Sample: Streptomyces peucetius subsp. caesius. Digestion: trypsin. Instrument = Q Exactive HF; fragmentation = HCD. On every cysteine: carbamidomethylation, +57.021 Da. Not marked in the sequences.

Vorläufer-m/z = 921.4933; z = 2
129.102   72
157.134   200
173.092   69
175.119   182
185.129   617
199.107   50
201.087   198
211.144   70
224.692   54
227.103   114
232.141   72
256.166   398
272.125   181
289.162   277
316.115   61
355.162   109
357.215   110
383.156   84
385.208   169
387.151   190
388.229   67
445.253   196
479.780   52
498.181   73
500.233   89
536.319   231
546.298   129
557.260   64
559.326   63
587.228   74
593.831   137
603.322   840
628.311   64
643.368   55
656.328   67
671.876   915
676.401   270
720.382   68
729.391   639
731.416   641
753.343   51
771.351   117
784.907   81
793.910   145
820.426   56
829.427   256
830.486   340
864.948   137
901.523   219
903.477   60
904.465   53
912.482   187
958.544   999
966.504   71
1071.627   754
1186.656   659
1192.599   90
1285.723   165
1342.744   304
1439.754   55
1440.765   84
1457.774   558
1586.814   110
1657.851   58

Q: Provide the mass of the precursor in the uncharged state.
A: Take the m/z, subtract 1.00728, multiply what remains by 2, and you get 1840.972 Da.

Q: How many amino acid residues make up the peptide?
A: The peptide has 20 residues.

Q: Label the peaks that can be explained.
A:
y1+ +R: 175.119
y2+ +G: 232.141
y3+ +G: 289.162
y4+ +V: 388.229
y5+ +G: 445.253
y6+ +T: 546.298
y7+ +G: 603.322
y8+ +K: 731.416
y9+ +V: 830.486
y10+ +A: 901.523
y11+ +G: 958.544
y11++: 479.780
y12+ +L: 1071.627
y12++: 536.319
y13+ +D: 1186.656
y13++: 593.831
y14+ +V: 1285.723
y14++: 643.368
y15+ +G: 1342.744
y15++: 671.876
y16+ +N(deam): 1457.774
y16++: 729.391
y17+ +E: 1586.814
y17++: 793.910
y18+ +A: 1657.851
y18++: 829.427
y19++ +A: 864.948
b2+ +LA: 185.129
b3+ +A: 256.166
b4+ +E: 385.208
b5+ +N(deam): 500.233
b6+ +G: 557.260
b7+ +V: 656.328
b8+ +D: 771.351
y16-H2O+: 1439.754
y16-H2O++: 720.382
y17-H2O++: 784.907
y18-H2O++: 820.426
b8-H2O+: 753.343
a2+: 157.134
a4+: 357.215
precursor-H2O++: 912.482
int. AE-CO: 173.092
int. AE: 201.087
int. AAE: 272.125
int. AEN(deam): 316.115
int. AAEN(deam): 387.151
y16-H2O+ M+1: 1440.765

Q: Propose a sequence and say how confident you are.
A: LAAEN(deam)GVDLGAVKGTGVGGR
Est. probability: 0.99

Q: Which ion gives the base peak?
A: That peak, m/z 958.544, is y11+: the last 11 residues (GAVKGTGVGGR), charge 1+.

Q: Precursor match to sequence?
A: The theoretical m/z is 921.4894, which gives an error of +4.2 ppm.